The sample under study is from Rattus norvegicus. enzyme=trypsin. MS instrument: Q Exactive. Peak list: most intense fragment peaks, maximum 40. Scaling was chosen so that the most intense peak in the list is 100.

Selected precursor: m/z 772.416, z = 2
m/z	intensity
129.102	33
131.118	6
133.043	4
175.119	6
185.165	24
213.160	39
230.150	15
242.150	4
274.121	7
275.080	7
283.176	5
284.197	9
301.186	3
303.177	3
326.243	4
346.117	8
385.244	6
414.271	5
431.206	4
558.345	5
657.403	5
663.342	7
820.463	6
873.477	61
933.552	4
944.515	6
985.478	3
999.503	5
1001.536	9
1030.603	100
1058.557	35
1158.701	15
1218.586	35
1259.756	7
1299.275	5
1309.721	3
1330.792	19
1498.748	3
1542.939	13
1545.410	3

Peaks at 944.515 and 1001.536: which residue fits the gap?
For a gap of 57.021, the match is glycine (G), with residue mass 57.021.

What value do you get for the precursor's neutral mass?
Evaluating 2 × (m/z − 1.00728) gives 1542.817 Da.

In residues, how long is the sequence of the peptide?
15 residues.

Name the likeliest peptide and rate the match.
VLLC(+57.02)GGAPLSATTQR (high)

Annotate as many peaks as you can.
175.119 is y1 | 303.177 is y2 | 663.342 is y6 | 873.477 is y8 | 944.515 is y9 | 1001.536 is y10 | 1058.557 is y11 | 1218.586 is y12 | 213.160 is b2 | 326.243 is b3 | 185.165 is a2 | 274.121 is int(LC(+57.02)) | 275.080 is int(C(+57.02)GG) | 346.117 is int(C(+57.02)GGA) | 133.043 is imm(C(cam))

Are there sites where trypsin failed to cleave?
It has none.